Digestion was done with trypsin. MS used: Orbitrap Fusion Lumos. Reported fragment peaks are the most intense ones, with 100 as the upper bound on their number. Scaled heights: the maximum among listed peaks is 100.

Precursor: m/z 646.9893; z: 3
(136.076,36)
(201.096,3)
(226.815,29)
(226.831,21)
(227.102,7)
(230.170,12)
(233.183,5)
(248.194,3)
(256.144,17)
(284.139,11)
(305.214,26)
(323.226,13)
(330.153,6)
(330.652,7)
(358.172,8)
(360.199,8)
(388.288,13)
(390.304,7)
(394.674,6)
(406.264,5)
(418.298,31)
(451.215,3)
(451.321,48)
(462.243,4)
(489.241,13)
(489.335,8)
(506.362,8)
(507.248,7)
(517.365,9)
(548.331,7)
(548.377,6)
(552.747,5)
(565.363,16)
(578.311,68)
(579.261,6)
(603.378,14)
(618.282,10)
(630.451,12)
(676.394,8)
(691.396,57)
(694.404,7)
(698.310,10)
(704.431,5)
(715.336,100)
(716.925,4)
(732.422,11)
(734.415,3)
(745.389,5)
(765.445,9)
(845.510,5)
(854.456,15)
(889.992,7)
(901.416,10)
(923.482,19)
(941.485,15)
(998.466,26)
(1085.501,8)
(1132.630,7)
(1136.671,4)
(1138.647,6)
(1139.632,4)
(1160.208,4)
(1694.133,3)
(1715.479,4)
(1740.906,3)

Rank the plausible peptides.
1) [+304.2071]-TGDLYSPWPEEANR: almost certain, 99%

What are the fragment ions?
136.076 imm. Y; 227.102 int PE; 256.144 int PW-CO; 284.139 int PW; 305.214 cleaved tag; 358.172 y6++; 360.199 y3; 406.264 b1; 451.215 y7++; 489.241 y4; 578.311 b3; 618.282 y5; 691.396 b4; 698.310 y6-NH3; 715.336 y6; 854.456 b5; 901.416 y7; 923.482 b6-H2O; 941.485 b6; 998.466 y8; 1085.501 y9

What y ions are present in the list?
y3, y4, y5, y6, y7, y8 and y9.